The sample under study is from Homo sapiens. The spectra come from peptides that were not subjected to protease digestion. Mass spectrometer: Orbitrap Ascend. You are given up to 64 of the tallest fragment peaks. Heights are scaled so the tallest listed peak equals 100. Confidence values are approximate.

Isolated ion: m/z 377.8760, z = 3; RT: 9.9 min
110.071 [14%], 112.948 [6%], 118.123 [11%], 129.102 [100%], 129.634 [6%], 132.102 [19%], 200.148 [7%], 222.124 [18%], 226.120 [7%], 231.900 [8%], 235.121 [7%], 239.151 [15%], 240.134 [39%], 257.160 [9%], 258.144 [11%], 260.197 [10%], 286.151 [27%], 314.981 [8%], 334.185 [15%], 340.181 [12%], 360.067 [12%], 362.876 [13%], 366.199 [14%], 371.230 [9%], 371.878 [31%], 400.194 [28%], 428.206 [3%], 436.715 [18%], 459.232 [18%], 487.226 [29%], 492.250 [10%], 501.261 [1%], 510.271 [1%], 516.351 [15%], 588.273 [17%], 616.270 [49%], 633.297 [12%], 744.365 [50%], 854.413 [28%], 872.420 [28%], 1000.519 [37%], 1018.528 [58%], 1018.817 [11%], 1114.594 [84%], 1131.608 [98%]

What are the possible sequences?
RENSEKQKL
Posterior probability: 99%

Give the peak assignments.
[(132.102, "y1"), (260.197, "y2"), (516.351, "y4"), (286.151, "b2"), (400.194, "b3"), (487.226, "b4"), (616.270, "b5"), (744.365, "b6"), (872.420, "b7"), (436.715, "b7^2+"), (1000.519, "b8"), (371.230, "y3-17"), (854.413, "b7-18"), (428.206, "b7-17^2+"), (492.250, "b8-17^2+"), (459.232, "a4"), (588.273, "a5"), (1131.608, "precursor")]

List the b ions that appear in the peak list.
b2, b3, b4, b5, b6, b7 and b8.

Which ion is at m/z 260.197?
The peak at m/z 260.197 is y2: the last 2 residues (KL), charge 1+.

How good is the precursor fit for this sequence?
The theoretical value, m/z 377.8754, yields a relative error of +1.6 ppm.

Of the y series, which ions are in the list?
y1, y2 and y4.